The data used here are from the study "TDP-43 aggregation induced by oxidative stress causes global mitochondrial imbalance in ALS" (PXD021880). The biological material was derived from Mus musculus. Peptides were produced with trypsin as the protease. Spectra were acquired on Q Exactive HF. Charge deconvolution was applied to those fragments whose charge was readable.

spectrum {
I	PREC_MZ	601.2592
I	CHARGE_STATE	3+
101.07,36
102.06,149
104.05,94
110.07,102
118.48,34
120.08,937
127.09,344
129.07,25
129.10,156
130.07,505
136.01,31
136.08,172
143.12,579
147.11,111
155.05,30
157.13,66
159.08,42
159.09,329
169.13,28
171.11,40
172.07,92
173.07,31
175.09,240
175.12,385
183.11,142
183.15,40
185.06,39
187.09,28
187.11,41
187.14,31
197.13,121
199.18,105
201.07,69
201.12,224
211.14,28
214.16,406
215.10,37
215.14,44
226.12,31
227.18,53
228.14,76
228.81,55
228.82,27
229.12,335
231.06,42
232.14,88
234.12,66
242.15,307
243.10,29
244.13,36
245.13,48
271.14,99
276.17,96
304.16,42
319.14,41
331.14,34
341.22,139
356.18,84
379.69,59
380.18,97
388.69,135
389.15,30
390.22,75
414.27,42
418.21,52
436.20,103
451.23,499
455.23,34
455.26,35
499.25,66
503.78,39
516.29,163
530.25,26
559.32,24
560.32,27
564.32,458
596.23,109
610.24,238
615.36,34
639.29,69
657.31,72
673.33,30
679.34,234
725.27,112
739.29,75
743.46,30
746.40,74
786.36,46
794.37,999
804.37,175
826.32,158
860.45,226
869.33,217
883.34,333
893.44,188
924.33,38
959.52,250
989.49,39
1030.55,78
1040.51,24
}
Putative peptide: LDVGNFSWGSEC[Propionamide]C[Carbamidomethyl]TR
Match confidence: 90%
Modified residues: propionamide on C12 and carbamidomethylation on C13
Chemical formula: C75H112N22O26S2
Theoretical neutral mass: 1800.7560 Da
Mass error: -0.1 ppm
Intensity explained: 27%
Protein's organism: Mus musculus
Measured neutral mass: 1800.756 Da
Residues whose order the peaks leave open: L1-D2, V3-N5, F6-W8
Peaks accounted for: 102.06 [immonium E]; 120.08 [immonium F]; 159.09 [immonium W]; 175.12 [y1]; 201.12 [a2]; 229.12 [b2]; 271.14 [int VGN]; 276.17 [y2]; 319.14 [int GNF]; 331.14 [int SWG]; 418.21 [int VGNF]; 436.20 [y3]; 499.25 [b5]; 610.24 [y4]; 739.29 [y5]; 826.32 [y6]; 883.34 [y7]